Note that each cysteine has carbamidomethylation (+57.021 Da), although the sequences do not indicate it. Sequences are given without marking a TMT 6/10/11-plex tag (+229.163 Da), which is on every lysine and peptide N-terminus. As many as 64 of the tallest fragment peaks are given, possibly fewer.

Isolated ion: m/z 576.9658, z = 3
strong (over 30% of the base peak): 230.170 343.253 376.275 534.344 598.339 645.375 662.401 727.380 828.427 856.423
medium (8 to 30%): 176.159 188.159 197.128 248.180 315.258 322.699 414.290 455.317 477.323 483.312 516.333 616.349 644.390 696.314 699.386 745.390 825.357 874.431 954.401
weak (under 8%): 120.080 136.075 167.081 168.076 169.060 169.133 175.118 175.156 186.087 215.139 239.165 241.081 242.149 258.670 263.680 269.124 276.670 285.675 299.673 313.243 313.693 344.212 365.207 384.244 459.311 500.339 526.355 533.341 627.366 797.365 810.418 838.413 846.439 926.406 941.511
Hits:
- IAS(+79.97)DEEIQGTK (confidence 99%)
Modified residues: phosphorylation on S3
Formula: C65[13C]8H124N15[15N]2O28P
Precursor error: +0.4 ppm
Share of listed intensity explained: 74%
Protein match: Palladin (PALLD, Q8WX93)
Taxon: Homo sapiens
Precursor neutral mass: 1727.876 Da
Labelled peaks:
534.344  y3
230.170  intact tag
598.339  b4-H3PO4
376.275  y1
856.423  b6-H3PO4
727.380  b5-H3PO4
343.253  b1
645.375  y4-NH3
662.401  y4
477.323  y2
483.312  b3-H3PO4
414.290  b2
315.258  a1
954.401  b6
644.390  y4-H2O
825.357  b5
516.333  y3-H2O
322.699  y4-H2O++
696.314  b4
926.406  a6
459.311  y2-H2O
258.670  y3-H2O++
797.365  a5
242.149  internal IQ
239.165  y2++
186.087  internal QG

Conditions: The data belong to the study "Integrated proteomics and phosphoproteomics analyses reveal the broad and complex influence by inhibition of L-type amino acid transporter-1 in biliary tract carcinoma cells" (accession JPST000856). The specimen is from Homo sapiens. Experimental condition: strain: KKU-100; material: biliary tract cancer cells; extract: IMAC phosphopeptide enrichment. Proteolytic enzyme: trypsin. Measured on Q Exactive.